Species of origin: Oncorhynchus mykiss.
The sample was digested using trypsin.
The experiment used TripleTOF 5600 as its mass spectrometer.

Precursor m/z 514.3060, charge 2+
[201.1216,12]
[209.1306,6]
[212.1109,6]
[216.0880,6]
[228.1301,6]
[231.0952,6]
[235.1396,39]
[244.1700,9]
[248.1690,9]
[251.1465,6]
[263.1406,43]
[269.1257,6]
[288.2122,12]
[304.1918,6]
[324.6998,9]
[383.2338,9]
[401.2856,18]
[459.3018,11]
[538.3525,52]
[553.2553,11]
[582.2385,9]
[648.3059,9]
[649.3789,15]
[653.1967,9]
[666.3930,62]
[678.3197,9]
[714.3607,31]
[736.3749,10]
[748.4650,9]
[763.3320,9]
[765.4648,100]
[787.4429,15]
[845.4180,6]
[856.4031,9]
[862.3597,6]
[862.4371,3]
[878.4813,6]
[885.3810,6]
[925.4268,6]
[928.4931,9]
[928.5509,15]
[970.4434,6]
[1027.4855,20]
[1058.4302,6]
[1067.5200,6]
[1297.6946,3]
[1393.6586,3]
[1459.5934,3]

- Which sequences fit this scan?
  VYVQHLLR (99%)

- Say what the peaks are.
  765.4648 -> y(6); 666.3930 -> y(5); 538.3525 -> y(4); 263.1406 -> b(2); 235.1396 -> a(2); 401.2856 -> y(3); 928.5509 -> y(7); 649.3789 -> y(5)-NH3; 383.2338 -> y(6)^2

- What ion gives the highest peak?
  Ion y(6) is the peak at m/z 765.4648: the last 6 residues (VQHLLR), charge 1+.

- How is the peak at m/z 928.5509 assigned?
  The ion y(7) gives the peak at m/z 928.5509; it corresponds to the last 7 residues (YVQHLLR), charge 1+.